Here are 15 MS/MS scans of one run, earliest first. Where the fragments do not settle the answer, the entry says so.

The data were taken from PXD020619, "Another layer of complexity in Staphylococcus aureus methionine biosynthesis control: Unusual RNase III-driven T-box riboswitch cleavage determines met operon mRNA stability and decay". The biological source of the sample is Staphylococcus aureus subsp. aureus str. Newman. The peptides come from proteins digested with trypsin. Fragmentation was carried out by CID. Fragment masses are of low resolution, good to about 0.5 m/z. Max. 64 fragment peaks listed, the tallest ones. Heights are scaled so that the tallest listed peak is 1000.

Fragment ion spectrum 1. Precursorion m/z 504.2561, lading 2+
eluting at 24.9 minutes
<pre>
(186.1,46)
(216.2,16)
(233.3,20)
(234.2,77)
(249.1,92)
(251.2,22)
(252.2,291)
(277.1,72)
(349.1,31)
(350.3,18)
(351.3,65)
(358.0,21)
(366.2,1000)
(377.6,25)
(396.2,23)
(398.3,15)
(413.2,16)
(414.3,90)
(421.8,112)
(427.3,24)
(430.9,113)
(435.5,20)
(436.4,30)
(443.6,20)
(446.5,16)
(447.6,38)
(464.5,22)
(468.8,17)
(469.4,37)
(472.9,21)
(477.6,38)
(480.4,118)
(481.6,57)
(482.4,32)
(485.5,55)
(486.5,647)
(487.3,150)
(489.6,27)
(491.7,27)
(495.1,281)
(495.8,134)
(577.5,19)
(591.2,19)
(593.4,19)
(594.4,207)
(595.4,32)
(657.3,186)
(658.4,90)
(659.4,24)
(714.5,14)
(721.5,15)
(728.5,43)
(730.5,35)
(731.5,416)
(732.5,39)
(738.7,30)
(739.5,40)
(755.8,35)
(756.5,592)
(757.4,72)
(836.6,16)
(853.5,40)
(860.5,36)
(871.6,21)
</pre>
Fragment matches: 234.2 = y2-H2O, 249.1 = a2, 252.2 = y2, 277.1 = b2, 351.3 = y3, 366.2 = y6++, 396.2 = b3-H2O, 414.3 = b3, 421.8 = y7-H2O++, 430.9 = y7++, 480.4 = y4, 495.1 = parent-H2O++, 594.4 = y5, 595.4 = y5 isotope, 657.3 = b5, 658.4 = b5 isotope, 731.5 = y6, 732.5 = y6 isotope, 756.5 = b6, 757.4 = b6 isotope, 853.5 = b7, 860.5 = y7
Putative IDs:
* FEHNEVPK(+8.01), 99%
Error: +1.3 ppm
Bond coverage: 7 of 7
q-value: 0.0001
Observed mass: 1006.498 Da

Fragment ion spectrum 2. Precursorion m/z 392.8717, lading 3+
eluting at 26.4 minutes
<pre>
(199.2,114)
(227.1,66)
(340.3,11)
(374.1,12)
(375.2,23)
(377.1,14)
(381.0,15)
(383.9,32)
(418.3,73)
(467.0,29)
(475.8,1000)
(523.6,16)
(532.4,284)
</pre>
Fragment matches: 199.2 = a2, 227.1 = b2, 375.2 = b7++, 418.3 = y7++, 467.0 = y8-H2O++, 475.8 = y8++, 532.4 = y9++
Putative IDs:
* IIDGVHNNER(+10.01), 99%
Error: +0.9 ppm
Bond coverage: 4 of 9
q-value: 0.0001
Observed mass: 1175.593 Da

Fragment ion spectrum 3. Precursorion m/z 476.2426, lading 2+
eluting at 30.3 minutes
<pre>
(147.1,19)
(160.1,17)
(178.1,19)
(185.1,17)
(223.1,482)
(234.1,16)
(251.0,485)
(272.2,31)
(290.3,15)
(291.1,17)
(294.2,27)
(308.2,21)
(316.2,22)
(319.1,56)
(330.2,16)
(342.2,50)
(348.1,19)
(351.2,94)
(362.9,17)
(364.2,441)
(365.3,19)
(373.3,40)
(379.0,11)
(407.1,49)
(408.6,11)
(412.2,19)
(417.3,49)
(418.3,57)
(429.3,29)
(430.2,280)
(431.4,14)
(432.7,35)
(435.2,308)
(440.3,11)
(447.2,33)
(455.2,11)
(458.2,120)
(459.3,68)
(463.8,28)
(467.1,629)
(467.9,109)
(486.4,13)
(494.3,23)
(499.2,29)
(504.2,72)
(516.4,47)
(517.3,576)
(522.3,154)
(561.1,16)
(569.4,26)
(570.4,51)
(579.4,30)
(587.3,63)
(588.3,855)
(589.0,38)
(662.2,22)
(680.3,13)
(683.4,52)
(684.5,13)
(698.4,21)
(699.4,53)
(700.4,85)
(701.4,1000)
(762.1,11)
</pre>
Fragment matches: 223.1 = a2, 251.0 = b2, 272.2 = y2, 351.2 = y7++, 364.2 = b3, 365.3 = b3 isotope, 373.3 = y3, 417.3 = b4-H2O, 430.2 = y4, 431.4 = y4 isotope, 432.7 = y8++, 435.2 = b4, 467.1 = parent-H2O++, 504.2 = b5-H2O, 517.3 = y5, 522.3 = b5, 570.4 = y6-H2O, 579.4 = b6, 588.3 = y6, 683.4 = y7-H2O, 684.5 = y7-H2O isotope, 701.4 = y7
Putative IDs:
* SYLASGTSR(+10.01), 99%
Error: +1.0 ppm
Bond coverage: 7 of 8
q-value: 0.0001
Observed mass: 950.471 Da

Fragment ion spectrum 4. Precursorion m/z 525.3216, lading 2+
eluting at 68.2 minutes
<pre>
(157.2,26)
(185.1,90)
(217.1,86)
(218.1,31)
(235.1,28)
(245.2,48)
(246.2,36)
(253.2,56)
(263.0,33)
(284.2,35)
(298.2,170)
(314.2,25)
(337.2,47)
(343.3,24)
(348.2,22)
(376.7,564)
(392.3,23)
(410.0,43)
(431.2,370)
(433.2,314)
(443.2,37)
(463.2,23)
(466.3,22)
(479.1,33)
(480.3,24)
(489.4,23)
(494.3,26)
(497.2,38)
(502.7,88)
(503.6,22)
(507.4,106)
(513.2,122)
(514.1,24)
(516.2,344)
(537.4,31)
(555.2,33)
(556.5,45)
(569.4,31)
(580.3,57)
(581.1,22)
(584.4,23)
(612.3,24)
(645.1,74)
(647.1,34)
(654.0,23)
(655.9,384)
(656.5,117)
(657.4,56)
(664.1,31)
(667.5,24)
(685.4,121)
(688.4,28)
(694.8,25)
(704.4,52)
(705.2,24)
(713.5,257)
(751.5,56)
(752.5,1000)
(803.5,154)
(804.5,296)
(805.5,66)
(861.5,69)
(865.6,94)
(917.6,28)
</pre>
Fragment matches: 157.2 = a2, 185.1 = y1 or b2, 298.2 = b3, 343.3 = y3, 376.7 = y8++, 433.2 = y9++, 466.3 = b5, 513.2 = y5, 514.1 = y5 isotope, 516.2 = parent-H2O++, 537.4 = b6, 584.4 = y6, 752.5 = y8, 865.6 = y9 or b10
Putative IDs:
* AIIPAAGLGTR(+10.01), 99%
Error: +1.7 ppm
Bond coverage: 5 of 10
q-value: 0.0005
Observed mass: 1048.629 Da

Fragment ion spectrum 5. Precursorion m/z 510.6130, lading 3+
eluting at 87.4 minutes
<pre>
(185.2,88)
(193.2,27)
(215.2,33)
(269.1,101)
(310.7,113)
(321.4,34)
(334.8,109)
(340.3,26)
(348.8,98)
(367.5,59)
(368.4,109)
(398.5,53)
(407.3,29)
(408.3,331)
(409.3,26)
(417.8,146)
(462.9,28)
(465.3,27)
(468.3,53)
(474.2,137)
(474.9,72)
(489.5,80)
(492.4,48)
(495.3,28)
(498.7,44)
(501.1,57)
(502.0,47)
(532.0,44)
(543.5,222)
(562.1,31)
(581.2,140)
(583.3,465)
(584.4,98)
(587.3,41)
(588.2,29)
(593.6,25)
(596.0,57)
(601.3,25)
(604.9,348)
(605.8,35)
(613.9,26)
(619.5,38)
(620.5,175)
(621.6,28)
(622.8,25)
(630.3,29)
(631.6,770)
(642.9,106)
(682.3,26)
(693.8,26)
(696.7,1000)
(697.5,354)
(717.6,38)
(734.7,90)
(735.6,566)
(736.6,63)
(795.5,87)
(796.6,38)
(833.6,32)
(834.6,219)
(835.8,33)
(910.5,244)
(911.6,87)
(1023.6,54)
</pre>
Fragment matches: 185.2 = y1, 269.1 = b2, 310.7 = y5++ or y8-H2O+++, 321.4 = y2, 348.8 = b6++, 368.4 = y6++, 398.5 = b7++, 408.3 = y3, 409.3 = y3 isotope, 417.8 = y7++, 468.3 = b4, 474.2 = y8++, 532.0 = y9++, 562.1 = b10++, 583.3 = b5, 584.4 = b5 isotope, 596.0 = y10++, 604.9 = b11++, 620.5 = y5, 621.6 = y5 isotope, 631.6 = y11++, 696.7 = y12++, 735.6 = y6, 736.6 = y6 isotope, 795.5 = b7, 796.6 = b7 isotope, 834.6 = y7, 835.8 = y7 isotope, 910.5 = b8, 911.6 = b8 isotope, 1023.6 = b9
Putative IDs:
* HMAQDIVDLVSK(+8.01)R(+10.01), 99%
Error: +1.4 ppm
Bond coverage: 12 of 12
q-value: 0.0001
Observed mass: 1528.817 Da

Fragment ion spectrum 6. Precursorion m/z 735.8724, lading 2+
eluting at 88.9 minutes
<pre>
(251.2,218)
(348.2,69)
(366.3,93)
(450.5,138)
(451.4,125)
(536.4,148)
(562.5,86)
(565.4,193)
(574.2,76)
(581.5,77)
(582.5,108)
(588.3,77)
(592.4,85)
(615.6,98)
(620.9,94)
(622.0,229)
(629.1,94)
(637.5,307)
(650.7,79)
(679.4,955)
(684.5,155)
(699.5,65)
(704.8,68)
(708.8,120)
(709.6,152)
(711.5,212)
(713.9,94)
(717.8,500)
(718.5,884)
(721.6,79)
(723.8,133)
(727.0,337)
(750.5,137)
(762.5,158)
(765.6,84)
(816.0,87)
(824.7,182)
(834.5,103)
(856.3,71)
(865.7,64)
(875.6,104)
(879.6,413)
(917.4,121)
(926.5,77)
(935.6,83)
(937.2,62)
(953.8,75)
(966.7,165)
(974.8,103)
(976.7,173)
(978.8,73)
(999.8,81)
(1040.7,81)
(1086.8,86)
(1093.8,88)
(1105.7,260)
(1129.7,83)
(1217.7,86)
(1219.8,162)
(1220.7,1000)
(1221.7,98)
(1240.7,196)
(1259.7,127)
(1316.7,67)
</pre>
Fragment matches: 251.2 = b2, 348.2 = b3-H2O, 366.3 = b3, 615.6 = y5, 679.4 = y11++, 709.6 = b6, 727.0 = parent-H2O++, 762.5 = y6, 875.6 = y7, 976.7 = y8, 1086.8 = b9, 1105.7 = y9, 1217.7 = b10, 1220.7 = y10, 1221.7 = y10 isotope, 1316.7 = b11
Putative IDs:
* LHDETLFTEMVK(+8.01), 99%
Error: -0.9 ppm
Bond coverage: 10 of 11
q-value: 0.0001
Observed mass: 1469.730 Da

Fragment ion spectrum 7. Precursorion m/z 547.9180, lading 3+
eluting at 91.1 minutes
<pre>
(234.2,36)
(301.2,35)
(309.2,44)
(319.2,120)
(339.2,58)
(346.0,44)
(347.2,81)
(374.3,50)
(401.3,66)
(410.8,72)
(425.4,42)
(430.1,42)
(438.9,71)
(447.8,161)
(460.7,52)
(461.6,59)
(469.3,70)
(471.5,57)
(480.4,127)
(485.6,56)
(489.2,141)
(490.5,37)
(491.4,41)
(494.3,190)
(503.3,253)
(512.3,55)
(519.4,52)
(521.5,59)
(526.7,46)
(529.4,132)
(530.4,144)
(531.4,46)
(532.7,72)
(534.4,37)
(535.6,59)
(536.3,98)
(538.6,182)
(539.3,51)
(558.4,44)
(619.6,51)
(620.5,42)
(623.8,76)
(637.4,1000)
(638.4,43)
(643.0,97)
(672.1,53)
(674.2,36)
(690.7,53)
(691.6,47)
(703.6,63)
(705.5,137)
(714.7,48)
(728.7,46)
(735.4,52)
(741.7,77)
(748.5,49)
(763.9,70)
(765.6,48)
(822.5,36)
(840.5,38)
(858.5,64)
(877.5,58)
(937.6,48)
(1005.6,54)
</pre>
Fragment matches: 319.2 = y5++, 410.8 = b7++, 469.3 = y8++, 494.3 = b9-H2O++, 503.3 = b9++, 530.4 = a5, 637.4 = y5, 638.4 = y5 isotope, 705.5 = b6, 877.5 = b8, 1005.6 = b9
Putative IDs:
* FSHSVFN(+0.98)GQPDFMK, 98%
Error: +1.7 ppm
Bond coverage: 4 of 13
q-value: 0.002
Observed mass: 1640.732 Da

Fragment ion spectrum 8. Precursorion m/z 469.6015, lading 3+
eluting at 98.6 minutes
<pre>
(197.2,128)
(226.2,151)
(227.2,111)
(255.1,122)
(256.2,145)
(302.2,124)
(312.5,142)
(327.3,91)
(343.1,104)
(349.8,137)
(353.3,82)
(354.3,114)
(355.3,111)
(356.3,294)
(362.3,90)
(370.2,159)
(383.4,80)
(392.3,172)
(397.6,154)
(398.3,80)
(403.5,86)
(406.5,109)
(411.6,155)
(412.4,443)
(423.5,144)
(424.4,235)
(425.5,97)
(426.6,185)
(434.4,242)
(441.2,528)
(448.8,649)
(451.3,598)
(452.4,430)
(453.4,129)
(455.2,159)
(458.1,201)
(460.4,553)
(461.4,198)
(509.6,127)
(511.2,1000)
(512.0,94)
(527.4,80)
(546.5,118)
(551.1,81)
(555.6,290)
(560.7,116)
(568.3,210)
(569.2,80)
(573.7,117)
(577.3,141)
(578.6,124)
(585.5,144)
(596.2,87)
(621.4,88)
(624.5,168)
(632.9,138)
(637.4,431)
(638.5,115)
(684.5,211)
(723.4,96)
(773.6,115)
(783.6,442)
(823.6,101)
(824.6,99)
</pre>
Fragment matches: 343.1 = b7++, 362.3 = y6++, 392.3 = b8++, 448.8 = b9++, 511.2 = y4, 512.0 = y4 isotope, 624.5 = y5, 632.9 = y11++, 684.5 = b7, 723.4 = y6, 783.6 = b8
Putative IDs:
* AAVDTLIVIPNDR(+10.01), 60%
Observed mass: 1405.783 Da

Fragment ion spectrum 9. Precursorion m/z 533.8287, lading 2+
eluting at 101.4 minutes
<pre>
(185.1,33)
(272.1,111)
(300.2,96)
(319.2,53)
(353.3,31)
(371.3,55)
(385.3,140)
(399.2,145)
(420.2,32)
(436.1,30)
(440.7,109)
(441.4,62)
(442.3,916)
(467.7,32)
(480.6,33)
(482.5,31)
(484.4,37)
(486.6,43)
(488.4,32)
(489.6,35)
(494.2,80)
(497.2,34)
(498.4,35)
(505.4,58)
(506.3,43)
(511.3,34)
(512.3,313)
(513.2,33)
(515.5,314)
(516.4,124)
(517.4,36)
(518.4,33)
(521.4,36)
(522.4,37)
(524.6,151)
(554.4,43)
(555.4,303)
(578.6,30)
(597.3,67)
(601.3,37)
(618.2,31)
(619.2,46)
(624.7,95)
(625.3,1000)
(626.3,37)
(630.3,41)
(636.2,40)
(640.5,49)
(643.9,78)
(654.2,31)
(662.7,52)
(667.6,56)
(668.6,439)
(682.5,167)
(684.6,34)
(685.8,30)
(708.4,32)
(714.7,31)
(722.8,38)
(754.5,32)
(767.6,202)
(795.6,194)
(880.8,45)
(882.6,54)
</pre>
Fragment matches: 185.1 = y1, 272.1 = y2 or a3, 300.2 = b3, 371.3 = a4, 385.3 = y3, 399.2 = b4, 440.7 = y8++, 442.3 = y4, 512.3 = b5, 513.2 = b5 isotope, 555.4 = y5, 625.3 = b6, 626.3 = b6 isotope, 668.6 = y6, 682.5 = b7, 767.6 = y7, 795.6 = b8, 882.6 = b9
Putative IDs:
* ADIVLLGISR(+10.01), 99%
Error: +0.6 ppm
Bond coverage: 8 of 9
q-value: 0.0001
Observed mass: 1065.643 Da

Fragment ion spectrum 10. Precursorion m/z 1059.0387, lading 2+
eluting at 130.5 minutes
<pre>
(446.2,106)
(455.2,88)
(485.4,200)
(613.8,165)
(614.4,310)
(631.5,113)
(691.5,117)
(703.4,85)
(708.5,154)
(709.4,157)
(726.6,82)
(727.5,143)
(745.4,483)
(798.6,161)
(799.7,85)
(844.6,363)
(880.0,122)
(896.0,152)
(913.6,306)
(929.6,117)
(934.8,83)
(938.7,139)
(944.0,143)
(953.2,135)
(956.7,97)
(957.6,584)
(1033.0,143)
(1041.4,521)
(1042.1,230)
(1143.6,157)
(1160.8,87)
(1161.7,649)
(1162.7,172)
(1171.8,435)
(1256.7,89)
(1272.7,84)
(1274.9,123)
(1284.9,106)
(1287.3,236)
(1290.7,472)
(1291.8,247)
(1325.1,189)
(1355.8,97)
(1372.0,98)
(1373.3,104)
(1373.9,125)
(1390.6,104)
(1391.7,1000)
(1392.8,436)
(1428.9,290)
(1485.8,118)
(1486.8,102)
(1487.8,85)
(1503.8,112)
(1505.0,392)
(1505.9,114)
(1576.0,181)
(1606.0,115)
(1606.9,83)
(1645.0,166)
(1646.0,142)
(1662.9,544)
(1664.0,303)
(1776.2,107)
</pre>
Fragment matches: 455.2 = b4, 485.4 = y4, 614.4 = y5, 708.5 = b7-H2O, 709.4 = y6-H2O or b7-NH3, 726.6 = b7, 727.5 = y6, 798.6 = y7, 799.7 = y7 isotope, 913.6 = y8, 938.7 = b9-H2O, 956.7 = b9, 1143.6 = y10-H2O, 1161.7 = y10, 1162.7 = y10 isotope, 1290.7 = y11, 1291.8 = y11 isotope, 1390.6 = b13, 1391.7 = y12, 1392.8 = y12 isotope, 1485.8 = b14-H2O, 1503.8 = b14, 1505.0 = y13, 1505.9 = y13 isotope, 1606.0 = y14, 1606.9 = y14 isotope, 1662.9 = y15, 1664.0 = y15 isotope
Putative IDs:
* VNQIGTLTETFDAIEMAQK(+8.01), 99%
Error: +1.3 ppm
Bond coverage: 11 of 18
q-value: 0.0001
Observed mass: 2116.063 Da

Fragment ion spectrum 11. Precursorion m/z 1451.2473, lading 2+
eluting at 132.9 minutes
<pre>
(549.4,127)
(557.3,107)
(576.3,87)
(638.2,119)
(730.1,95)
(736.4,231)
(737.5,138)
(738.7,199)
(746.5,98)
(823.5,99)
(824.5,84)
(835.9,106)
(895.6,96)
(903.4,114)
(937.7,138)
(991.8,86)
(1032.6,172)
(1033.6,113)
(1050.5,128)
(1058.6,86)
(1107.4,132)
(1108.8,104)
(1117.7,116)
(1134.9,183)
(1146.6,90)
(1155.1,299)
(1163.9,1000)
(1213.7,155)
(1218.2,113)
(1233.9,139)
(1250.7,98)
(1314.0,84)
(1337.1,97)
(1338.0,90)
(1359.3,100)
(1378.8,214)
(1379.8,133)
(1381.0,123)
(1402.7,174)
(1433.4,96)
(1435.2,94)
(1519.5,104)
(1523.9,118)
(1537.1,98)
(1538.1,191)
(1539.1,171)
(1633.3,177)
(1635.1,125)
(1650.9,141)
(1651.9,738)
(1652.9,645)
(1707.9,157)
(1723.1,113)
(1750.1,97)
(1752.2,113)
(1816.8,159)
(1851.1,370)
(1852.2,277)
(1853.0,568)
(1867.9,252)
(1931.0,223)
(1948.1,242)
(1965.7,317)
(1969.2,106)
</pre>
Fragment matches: 576.3 = b5, 736.4 = y6, 737.5 = y6 isotope, 823.5 = y7, 1032.6 = b9-H2O, 1050.5 = b9, 1163.9 = y10, 1250.7 = b11, 1378.8 = y12, 1379.8 = y12 isotope, 1650.9 = y15, 1750.1 = y16, 1851.1 = y17, 1852.2 = y17 isotope, 1948.1 = b18-NH3
Putative IDs:
* ANYQVPYTITVNGTSQNILSNLTFNK with an M+1 precursor, 85%
Bond coverage: 8 of 25
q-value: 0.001
Observed mass: 2900.480 Da (M+1 peak)

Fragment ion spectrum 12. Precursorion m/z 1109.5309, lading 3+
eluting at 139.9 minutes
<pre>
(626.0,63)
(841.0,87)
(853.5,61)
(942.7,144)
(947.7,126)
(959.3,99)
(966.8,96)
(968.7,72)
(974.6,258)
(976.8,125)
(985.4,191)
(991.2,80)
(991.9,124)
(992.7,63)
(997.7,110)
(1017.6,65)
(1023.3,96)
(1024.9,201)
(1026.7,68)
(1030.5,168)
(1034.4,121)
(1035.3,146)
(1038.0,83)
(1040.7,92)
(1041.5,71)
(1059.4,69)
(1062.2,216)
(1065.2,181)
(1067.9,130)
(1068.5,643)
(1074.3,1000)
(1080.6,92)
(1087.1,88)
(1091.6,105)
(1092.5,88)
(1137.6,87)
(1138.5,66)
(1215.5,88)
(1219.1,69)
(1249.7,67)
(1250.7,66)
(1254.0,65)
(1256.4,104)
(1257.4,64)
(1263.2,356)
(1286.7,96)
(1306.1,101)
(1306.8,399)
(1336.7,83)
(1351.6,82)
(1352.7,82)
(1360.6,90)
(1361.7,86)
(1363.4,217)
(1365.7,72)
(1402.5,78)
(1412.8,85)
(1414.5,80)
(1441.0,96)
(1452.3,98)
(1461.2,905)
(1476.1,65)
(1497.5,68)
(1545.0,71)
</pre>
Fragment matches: 947.7 = b17-H2O++, 974.6 = y26+++ or y17++, 1040.7 = b19-H2O++, 1091.6 = y19-H2O++, 1215.5 = b22++, 1263.2 = y22++, 1286.7 = y11, 1306.8 = y23++, 1363.4 = y24++, 1412.8 = y25++, 1461.2 = y26++
Putative IDs:
* YELPVISPIDDK(+8.01)GVFTEEGGQFEGMFYDK(+8.01), 75%
Observed mass: 3325.571 Da

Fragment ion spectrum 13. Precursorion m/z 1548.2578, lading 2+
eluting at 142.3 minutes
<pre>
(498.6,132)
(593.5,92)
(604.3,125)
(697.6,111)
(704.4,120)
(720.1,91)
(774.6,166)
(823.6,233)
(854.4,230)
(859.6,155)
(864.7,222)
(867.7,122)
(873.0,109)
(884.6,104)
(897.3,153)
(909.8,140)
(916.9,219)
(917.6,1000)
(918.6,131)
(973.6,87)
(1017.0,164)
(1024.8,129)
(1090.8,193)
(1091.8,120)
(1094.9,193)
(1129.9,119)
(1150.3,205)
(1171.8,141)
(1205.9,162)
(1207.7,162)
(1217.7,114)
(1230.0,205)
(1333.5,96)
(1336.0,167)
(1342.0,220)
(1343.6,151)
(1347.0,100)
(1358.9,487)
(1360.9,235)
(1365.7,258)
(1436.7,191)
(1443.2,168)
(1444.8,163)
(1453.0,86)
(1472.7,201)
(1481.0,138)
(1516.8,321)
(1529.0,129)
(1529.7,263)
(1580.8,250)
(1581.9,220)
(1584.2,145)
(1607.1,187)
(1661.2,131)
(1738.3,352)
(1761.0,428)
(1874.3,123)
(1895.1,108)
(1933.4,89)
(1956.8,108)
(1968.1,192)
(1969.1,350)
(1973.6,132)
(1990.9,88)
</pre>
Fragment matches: 774.6 = a7, 917.6 = b8, 918.6 = b8 isotope, 1230.0 = b11, 1336.0 = y12, 1358.9 = b12, 1436.7 = y13, 1472.7 = b13-NH3, 1529.0 = b14-H2O, 1529.7 = b14-NH3, 1607.1 = y15, 1738.3 = y16, 1761.0 = b16, 1968.1 = y18, 1990.9 = b18
Putative IDs:
* GK(+8.01)ENAFFDPNTEMGLTETAYQFTAGVLK(+8.01), 45%
Observed mass: 3094.501 Da

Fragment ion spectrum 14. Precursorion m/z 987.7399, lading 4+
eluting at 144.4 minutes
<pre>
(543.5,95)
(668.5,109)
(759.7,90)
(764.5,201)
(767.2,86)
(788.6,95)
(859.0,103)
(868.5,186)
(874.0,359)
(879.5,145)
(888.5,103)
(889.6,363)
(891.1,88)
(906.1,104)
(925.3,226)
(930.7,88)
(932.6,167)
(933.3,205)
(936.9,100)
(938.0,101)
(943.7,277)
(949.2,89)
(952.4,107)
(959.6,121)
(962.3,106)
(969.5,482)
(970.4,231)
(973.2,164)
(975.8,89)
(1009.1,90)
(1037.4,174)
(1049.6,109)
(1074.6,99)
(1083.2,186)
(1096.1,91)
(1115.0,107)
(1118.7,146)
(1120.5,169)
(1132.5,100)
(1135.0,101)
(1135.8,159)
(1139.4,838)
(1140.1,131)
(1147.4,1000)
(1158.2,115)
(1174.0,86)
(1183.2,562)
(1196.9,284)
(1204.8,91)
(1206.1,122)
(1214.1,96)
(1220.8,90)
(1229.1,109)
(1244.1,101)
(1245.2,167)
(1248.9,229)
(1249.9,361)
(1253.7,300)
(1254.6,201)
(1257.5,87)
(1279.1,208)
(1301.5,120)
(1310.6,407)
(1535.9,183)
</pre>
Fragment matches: 543.5 = y5, 764.5 = b8-H2O, 859.0 = b17++, 888.5 = y8, 969.5 = y9-H2O, 970.4 = y9-H2O isotope, 1139.4 = b22++
Putative IDs:
* GNDVLGILC(+57.02)HVDVVPAGDGWDSNPFEPVVTEDAIIAR with an M+1 precursor, 50%
Observed mass: 3946.930 Da (M+1 peak)

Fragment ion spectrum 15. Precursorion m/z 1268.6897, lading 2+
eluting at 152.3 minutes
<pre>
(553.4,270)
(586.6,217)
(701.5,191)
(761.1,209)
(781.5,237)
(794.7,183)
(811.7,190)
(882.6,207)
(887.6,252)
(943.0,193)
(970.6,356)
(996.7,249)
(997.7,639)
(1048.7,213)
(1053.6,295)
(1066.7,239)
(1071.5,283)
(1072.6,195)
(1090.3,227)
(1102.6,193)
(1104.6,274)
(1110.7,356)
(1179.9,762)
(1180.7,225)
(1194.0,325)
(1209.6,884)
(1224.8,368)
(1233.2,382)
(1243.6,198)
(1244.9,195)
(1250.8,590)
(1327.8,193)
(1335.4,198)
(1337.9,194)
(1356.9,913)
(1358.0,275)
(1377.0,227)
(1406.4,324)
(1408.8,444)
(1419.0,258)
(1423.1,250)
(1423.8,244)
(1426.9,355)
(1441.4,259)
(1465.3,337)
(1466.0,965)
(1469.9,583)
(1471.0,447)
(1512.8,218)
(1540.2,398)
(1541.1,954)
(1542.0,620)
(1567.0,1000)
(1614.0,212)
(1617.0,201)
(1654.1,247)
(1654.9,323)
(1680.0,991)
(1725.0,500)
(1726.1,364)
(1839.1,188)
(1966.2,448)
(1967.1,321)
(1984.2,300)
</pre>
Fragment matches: 553.4 = y5, 781.5 = y7, 970.6 = b9, 997.7 = y9, 1053.6 = b10-H2O, 1071.5 = b10, 1072.6 = b10 isotope, 1110.7 = y10, 1209.6 = y11, 1233.2 = y23++, 1327.8 = b13, 1337.9 = y12, 1408.8 = y13, 1426.9 = b14, 1466.0 = y14, 1567.0 = y15, 1680.0 = y16, 1966.2 = b19-H2O, 1967.1 = b19-H2O isotope, 1984.2 = b19
Putative IDs:
* AMLEDLAILTGAQVITDDLGLDLK(+8.01), 90%
Error: +2.0 ppm
Bond coverage: 11 of 23
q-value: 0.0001
Observed mass: 2535.365 Da